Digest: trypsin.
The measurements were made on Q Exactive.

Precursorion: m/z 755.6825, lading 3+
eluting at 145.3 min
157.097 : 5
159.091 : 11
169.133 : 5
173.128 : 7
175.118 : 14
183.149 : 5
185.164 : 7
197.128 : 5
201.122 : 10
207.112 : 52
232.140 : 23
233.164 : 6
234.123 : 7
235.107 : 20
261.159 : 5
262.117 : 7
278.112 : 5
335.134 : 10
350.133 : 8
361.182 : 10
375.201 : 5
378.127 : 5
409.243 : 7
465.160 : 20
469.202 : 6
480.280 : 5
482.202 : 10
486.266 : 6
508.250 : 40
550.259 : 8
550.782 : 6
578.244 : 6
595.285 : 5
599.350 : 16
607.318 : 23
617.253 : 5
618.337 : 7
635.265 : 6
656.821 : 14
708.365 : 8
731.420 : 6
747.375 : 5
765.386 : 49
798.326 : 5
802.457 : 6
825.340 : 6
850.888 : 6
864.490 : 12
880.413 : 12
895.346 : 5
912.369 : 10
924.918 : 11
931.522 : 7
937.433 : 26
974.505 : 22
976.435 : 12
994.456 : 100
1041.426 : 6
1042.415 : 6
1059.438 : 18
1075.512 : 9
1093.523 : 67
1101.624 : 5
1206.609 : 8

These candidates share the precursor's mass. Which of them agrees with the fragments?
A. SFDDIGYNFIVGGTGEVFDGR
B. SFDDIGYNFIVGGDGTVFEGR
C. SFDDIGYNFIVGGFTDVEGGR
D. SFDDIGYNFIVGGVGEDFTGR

Pick B, SFDDIGYNFIVGGDGTVFEGR. Per candidate, the matched b and y ions number 15 for A, 20 for B, 15 for C and 16 for D.

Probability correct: 90%
Labelled peaks:
ion	m/z
y1	175.118
y2	232.140
y3	361.182
y4	508.250
y5	607.318
y6	708.365
y7	765.386
y8	880.413
y9	937.433
y10	994.456
y11	1093.523
y12	1206.609
b2	235.107
b3	350.133
b4	465.160
b5	578.244
b6	635.265
b7	798.326
b8	912.369
b9	1059.438
y7-H2O	747.375
y11-H2O	1075.512
b6-H2O	617.253
b8-NH3	895.346
b9-H2O	1041.426
b9-NH3	1042.415
a2	207.112
internal-VG	157.097
internal-TV-CO	173.128
internal-TV	201.122
internal-FI-CO	233.164
internal-NF-CO	234.123
internal-FI	261.159
internal-NF	262.117
internal-YN	278.112
internal-GYN	335.134
internal-NFI	375.201
internal-FDD	378.127
internal-GYNF	482.202